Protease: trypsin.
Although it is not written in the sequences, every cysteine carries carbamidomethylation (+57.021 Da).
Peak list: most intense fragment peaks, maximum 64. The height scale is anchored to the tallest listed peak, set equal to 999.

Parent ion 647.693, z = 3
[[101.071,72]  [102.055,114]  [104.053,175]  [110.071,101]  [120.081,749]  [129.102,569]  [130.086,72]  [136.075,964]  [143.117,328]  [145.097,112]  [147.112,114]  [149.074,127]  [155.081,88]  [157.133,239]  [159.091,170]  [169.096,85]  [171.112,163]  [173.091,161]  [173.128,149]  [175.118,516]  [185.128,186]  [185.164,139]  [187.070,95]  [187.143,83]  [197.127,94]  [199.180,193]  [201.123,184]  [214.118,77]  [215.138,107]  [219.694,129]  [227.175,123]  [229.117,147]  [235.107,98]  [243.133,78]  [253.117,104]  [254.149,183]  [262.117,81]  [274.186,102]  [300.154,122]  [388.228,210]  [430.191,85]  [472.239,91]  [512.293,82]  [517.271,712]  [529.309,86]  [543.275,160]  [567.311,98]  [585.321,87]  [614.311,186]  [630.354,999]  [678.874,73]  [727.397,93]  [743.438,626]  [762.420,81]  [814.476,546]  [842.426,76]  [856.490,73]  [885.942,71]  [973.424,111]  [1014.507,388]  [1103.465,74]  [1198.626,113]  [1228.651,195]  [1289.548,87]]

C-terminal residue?
Residue: arginine (R).

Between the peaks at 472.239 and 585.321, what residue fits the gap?
The residue matching the gap of 113.082 is leucine or isoleucine (L/I), residue mass 113.084.

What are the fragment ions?
175.118 (y1), 274.186 (y2), 388.228 (y3), 517.271 (y4), 630.354 (y5), 743.438 (y6), 814.476 (y7), 1228.651 (y11), 678.874 (y12 2+), 173.091 (b2), 472.239 (b5), 585.321 (b6), 1014.507 (b10), 1198.626 (b12), 762.420 (y14-NH3 2+), 155.081 (b2-H2O), 254.149 (b3-H2O), 567.311 (b6-H2O), 145.097 (a2), 157.133 (internal AL-CO), 173.128 (internal TV-CO), 185.128 (internal AL), 187.070 (internal GE), 199.180 (internal LL-CO), 201.123 (internal TV), 214.118 (internal NV), 215.138 (internal EI-CO), 227.175 (internal LL), 229.117 (internal VE), 243.133 (internal EI), 300.154 (internal VEA), 430.191 (internal KDGE), 102.055 (immonium E)

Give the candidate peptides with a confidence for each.
ATVEALKDGEIALLENVR, 99%